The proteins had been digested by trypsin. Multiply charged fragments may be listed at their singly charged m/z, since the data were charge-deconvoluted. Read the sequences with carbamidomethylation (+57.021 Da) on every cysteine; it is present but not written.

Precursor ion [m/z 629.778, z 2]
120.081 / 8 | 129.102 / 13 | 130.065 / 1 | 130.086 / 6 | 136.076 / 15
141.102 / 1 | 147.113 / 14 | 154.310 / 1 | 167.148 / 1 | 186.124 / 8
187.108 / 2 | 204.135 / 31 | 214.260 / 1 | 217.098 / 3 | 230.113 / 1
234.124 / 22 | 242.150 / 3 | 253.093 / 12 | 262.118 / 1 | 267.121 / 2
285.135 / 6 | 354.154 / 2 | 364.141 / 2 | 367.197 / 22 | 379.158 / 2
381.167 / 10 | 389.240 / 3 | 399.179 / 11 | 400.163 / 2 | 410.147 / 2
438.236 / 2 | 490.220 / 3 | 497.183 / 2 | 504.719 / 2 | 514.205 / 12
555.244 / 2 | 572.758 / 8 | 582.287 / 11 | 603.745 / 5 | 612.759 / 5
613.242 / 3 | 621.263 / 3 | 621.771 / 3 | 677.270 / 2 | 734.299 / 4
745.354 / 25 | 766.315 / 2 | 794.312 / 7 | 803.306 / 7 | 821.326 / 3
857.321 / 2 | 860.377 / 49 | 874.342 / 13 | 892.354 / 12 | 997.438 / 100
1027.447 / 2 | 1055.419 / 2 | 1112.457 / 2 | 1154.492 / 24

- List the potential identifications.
  NFHDYGSAYGK
Probability correct: 99%

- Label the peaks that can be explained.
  [(120.081, "Imm-F"), (129.102, "y1-18"), (130.086, "y1-17"), (136.076, "Imm-Y"), (147.113, "y1"), (186.124, "y2-18"), (187.108, "y2-17"), (204.135, "y2"), (234.124, "a2"), (253.093, "internal HD"), (262.118, "b2"), (285.135, "internal FH"), (367.197, "y3"), (381.167, "b3-18"), (399.179, "b3"), (400.163, "internal FHD"), (438.236, "y4"), (490.220, "y9-18^2+"), (497.183, "b4-17"), (514.205, "b4"), (572.758, "y10^2+"), (582.287, "y6"), (621.263, "precursor-17^2+"), (677.270, "b5"), (734.299, "b6"), (745.354, "y7"), (803.306, "b7-18"), (821.326, "b7"), (860.377, "y8"), (874.342, "b8-18"), (892.354, "b8"), (997.438, "y9"), (1055.419, "b9"), (1112.457, "b10")]

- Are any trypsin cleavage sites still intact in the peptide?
  The peptide contains none.

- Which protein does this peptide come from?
  ATP-dependent RNA helicase (LOC113502953, A0A7E5WII5, Trichoplusia ni), residues 175 to 185.

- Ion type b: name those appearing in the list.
  b2, b3, b4, b5, b6, b7, b8, b9 and b10.